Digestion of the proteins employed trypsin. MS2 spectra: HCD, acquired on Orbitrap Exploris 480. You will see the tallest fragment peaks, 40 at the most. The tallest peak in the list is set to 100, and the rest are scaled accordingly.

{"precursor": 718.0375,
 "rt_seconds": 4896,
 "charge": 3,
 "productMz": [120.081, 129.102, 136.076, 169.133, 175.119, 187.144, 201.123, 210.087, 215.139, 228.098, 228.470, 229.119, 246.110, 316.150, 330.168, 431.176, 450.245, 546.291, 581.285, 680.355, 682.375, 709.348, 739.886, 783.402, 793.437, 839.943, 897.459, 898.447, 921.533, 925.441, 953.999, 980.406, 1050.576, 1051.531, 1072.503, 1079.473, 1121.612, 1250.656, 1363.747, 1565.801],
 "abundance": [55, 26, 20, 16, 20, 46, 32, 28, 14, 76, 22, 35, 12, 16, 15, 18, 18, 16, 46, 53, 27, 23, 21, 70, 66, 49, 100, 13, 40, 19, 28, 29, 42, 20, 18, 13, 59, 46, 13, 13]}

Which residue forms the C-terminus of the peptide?
Arginine [R].

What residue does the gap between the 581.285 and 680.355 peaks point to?
A residue mass of 99.068, that of valine (V), matches the observed gap of 99.070.

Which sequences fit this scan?
1. GSTLDLSDLEAEKLVMFQR (confidence 99%)

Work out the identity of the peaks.
175.119 y1
450.245 y3
581.285 y4
680.355 y5
793.437 y6
921.533 y7
1050.576 y8
1121.612 y9
1250.656 y10
1363.747 y11
682.375 y11^2+
739.886 y12^2+
1565.801 y13
783.402 y13^2+
839.943 y14^2+
897.459 y15^2+
953.999 y16^2+
246.110 b3
228.098 b3-H2O
187.144 internal TL-CO
201.123 internal LS
215.139 internal TL
229.119 internal LD
316.150 internal DLS
330.168 internal TLD
431.176 internal DLSD
120.081 imm(F)
Another precursor seems to contribute: MNCDRVFNVFCLYGNVEK (3+), giving y5 546.291, y6 709.348, y8 925.441, b8 980.406, b9 1079.473